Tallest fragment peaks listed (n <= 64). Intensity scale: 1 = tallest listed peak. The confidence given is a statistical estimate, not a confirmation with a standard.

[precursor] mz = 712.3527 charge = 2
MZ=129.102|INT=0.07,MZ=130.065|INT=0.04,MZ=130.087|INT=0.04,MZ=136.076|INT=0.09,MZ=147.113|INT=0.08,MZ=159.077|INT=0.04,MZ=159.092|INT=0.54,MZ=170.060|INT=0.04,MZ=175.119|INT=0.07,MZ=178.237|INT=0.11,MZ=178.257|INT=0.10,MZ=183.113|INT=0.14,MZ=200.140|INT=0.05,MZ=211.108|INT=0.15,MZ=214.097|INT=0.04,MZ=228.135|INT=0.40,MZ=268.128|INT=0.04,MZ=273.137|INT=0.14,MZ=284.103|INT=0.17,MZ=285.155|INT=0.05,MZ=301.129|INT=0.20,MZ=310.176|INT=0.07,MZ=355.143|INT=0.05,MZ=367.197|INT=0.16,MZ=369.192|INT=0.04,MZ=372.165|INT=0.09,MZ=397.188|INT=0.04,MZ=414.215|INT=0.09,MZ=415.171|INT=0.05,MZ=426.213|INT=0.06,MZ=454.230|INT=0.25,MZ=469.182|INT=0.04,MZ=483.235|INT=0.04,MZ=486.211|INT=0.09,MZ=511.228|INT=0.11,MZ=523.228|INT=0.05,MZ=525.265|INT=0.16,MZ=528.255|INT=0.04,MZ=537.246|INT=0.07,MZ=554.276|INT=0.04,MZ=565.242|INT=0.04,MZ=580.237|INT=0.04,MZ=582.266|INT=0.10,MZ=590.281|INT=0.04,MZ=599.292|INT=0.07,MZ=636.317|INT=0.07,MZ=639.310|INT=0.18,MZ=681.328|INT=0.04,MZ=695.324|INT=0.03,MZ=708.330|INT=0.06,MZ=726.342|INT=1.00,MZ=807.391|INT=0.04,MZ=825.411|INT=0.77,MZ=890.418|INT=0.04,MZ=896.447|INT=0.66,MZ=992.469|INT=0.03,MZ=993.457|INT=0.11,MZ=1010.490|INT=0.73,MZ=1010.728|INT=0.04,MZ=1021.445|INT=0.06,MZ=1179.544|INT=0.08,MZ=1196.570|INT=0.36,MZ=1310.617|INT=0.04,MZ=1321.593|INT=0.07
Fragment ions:
y1: 147.11
y2: 310.18
y3: 367.20
y4: 454.23
y5: 525.27
y6: 639.31
y7: 726.34
y8: 825.41
y9: 896.45
y10: 1010.49
y11: 1196.57
y12: 1310.62
b2: 228.14
b3: 414.22
b4: 528.26
b5: 599.29
y1-H2O: 129.10
y1-NH3: 130.09
y7-H2O: 708.33
y10-NH3: 993.46
y11-NH3: 1179.54
y11-NH3++: 590.28
b2-NH3: 211.11
b3-NH3: 397.19
b4-NH3: 511.23
b5-NH3: 582.27
a2: 200.14
AS internal: 159.08
NW-CO internal: 273.14
NAV internal: 285.16
NW internal: 301.13
WNA internal: 372.17
NWN internal: 415.17
NWNA internal: 486.21
Imm-Y: 136.08
Imm-W: 159.09
Plausible peptides:
#1 LNWNAVSNASGYK - almost certain, 99%
Modified residues: none
Mass error: +1.2 ppm
Cleavages seen: 12 of 12
Order not fixed by the main ion series: none

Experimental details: Organism: Moorella thermoacetica ATCC 39073. Conditions of this sample: strain: ATCC 39073. Protease used: trypsin. Acquisition details: instrument Orbitrap Fusion Lumos, fragmentation HCD.